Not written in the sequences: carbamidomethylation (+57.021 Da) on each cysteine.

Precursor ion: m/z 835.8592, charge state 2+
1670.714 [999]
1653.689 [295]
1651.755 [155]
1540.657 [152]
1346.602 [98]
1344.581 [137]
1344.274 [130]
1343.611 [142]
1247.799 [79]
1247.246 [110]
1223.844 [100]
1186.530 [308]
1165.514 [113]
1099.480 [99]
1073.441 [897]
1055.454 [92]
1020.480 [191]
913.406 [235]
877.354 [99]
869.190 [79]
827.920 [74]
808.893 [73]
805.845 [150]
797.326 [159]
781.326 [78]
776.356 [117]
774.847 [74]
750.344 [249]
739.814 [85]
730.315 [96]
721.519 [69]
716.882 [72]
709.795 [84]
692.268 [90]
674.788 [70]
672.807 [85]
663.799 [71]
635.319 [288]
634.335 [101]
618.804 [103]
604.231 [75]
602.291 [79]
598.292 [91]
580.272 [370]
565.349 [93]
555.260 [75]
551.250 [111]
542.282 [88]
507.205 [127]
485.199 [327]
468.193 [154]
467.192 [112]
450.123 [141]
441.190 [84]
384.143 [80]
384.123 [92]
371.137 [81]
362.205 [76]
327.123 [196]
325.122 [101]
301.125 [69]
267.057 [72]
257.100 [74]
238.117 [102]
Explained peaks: 1670.714: precursor; 1073.441: y8; 580.272: b6-H2O; 485.199: b5; 1186.530: y9; 635.319: y5; 750.344: y6; 913.406: y7; 327.123: b3; 1344.581: y11; 467.192: b5-H2O; 730.315: y12(2+); 598.292: b6; 672.807: y11(2+); 663.799: y11-H2O(2+)
Peptide: (+26)-NADGTICYDSTHYK
Estimated confidence: 0.85
Other contenders: other (confidence 0.15)
Monoisotopic mass: 1669.7042 Da; Error: -0.2 ppm; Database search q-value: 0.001; Organism: Homo sapiens; Observed mass: 1669.704 Da

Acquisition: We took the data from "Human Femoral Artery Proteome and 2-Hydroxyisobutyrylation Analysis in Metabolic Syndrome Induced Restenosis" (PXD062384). Taxonomy: Homo sapiens. Digestion was done with trypsin. The measurements were made on timsTOF Pro. Fragment peaks have been charge-reduced to 1+ wherever their charge could be determined.